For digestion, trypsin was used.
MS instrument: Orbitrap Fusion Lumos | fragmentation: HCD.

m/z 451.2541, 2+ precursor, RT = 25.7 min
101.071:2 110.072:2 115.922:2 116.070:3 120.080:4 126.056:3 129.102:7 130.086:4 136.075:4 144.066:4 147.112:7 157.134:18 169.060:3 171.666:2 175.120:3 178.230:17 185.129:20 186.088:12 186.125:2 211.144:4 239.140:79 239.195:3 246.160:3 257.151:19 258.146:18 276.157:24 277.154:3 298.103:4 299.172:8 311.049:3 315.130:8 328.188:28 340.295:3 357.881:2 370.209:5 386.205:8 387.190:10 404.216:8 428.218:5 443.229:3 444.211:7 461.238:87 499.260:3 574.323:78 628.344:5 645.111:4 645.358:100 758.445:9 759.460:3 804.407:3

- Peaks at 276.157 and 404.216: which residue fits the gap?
  The spacing of 128.059 matches glutamine (Q), whose residue mass is 128.059.

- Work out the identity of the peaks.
  101.071: immonium Q, 116.070: a1, 129.102: y1-H2O, 130.086: y1-NH3, 144.066: b1, 147.112: y1, 157.134: int. IA-CO, 185.129: int. IA, 186.088: int. GQ, 239.140: b2-H2O, 257.151: b2, 258.146: y2-H2O, 276.157: y2, 299.172: int. IGQ, 315.130: int. GQE, 328.188: b3, 370.209: int. AIGQ, 386.205: y3-H2O, 387.190: y3-NH3, 404.216: y3, 428.218: int. IGQE, 443.229: y4-H2O, 444.211: y4-NH3, 461.238: y4, 574.323: y5, 645.358: y6, 758.445: y7

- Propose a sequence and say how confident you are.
  [+42.0106]-TIAIGQEK (confidence 99%)

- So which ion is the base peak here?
  m/z 645.358 is identified as y6, representing the last 6 residues (AIGQEK), charge 1+.

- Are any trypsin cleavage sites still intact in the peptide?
  The peptide contains none.

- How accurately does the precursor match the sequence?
  Theory gives m/z 451.2531; the error is then +2.2 ppm.